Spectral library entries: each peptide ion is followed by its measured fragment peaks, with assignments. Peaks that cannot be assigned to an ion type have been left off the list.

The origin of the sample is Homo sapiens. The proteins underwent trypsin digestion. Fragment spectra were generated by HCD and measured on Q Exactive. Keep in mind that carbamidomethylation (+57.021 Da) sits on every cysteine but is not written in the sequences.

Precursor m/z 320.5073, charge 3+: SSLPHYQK
peak 86.097 100 "imm L/I"; peak 336.680 60 "y5(2+)"; peak 70.066 55 "imm P"; peak 129.104 44 "y1-H2O"; peak 84.082 32 "imm K-NH3"; peak 672.348 32 "y5"; peak 147.115 30 "y1"; peak 147.078 22 "a2"; peak 110.073 22 "imm H"; peak 575.301 19 "y4"
peak 438.239 16 "y3"; peak 288.157 15 "b3"; peak 84.046 14 "imm Q-NH3"; peak 130.089 13 "y1-NH3"; peak 393.220 11 "y6(2+)"; peak 526.247 9 "int(PHYQ)"; peak 175.074 7 "b2"; peak 398.189 6 "int(PHY)"; peak 74.061 5 "y1(2+)"
Match confidence: 98%

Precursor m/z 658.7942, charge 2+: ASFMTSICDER
peak 120.082 100 "imm F"; peak 880.392 92 "y7"; peak 779.348 46 "y6"; peak 288.138 41 "b3-H2O"; peak 1011.433 40 "y8"; peak 104.054 39 "imm M"; peak 175.121 34 "y1"; peak 304.165 31 "y2"; peak 579.224 22 "y4"; peak 306.146 20 "b3"
peak 692.311 18 "y5"; peak 102.056 12 "imm E"
Match confidence: 99%

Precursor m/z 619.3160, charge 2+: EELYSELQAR
peak 86.097 100 "imm L/I"; peak 703.381 61 "y6"; peak 136.077 42 "imm Y"; peak 866.449 39 "y7"; peak 259.096 34 "b2"; peak 231.100 18 "a2"; peak 979.533 17 "y8"; peak 487.302 17 "y4"; peak 616.350 12 "y5"; peak 175.121 10 "y1"
peak 241.084 10 "b2-H2O"; peak 354.171 9 "b3-H2O"; peak 102.056 8 "a1"; peak 372.183 7 "b3"; peak 374.221 6 "y3"; peak 848.433 6 "y7-H2O"; peak 101.072 5 "imm Q"
Match confidence: 99%